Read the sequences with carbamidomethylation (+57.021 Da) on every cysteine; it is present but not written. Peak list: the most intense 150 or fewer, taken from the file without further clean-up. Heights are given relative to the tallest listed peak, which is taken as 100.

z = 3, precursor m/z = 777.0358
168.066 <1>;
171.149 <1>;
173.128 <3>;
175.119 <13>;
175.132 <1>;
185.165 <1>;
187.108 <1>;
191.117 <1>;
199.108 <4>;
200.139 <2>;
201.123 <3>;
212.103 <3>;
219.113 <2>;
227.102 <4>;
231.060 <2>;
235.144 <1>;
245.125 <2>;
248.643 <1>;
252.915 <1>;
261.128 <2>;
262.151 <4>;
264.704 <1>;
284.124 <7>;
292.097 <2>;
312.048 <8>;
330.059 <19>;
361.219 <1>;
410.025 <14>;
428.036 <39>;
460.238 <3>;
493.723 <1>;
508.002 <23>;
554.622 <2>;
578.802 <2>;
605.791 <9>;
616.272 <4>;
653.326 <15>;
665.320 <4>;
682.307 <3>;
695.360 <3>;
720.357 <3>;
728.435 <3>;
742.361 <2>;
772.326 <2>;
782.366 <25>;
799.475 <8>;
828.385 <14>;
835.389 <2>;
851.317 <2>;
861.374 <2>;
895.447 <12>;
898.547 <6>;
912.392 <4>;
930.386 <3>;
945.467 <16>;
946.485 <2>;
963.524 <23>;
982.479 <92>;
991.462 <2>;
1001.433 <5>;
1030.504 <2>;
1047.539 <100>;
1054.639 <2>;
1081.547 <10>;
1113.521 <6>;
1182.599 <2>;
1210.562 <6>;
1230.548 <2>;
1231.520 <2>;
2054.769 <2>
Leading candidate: FATTHTDSSAQTVSLEEYVSR, very high, 99%
Elemental formula: C99H153N27O38 | Error: -0.6 ppm | Share of listed intensity explained: 34% | Measured neutral mass: 2328.086 Da | Residues whose order the peaks leave open: F1-A2, T3-S8, S9-Q11, E17-Y18
Annotated peaks:
mz,ion
175.119,y1
262.151,y2
361.219,y3
653.326,y5
782.366,y6
895.447,y7
982.479,y8
1081.547,y9
1182.599,y10
219.113,b2
861.374,b8
245.125,y2-17
930.386,b9-18
1001.433,b10-18
1230.548,b12-18
1231.520,b12-17
616.272,b12-17^2
191.117,a2

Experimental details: Enzyme used for proteolysis: trypsin.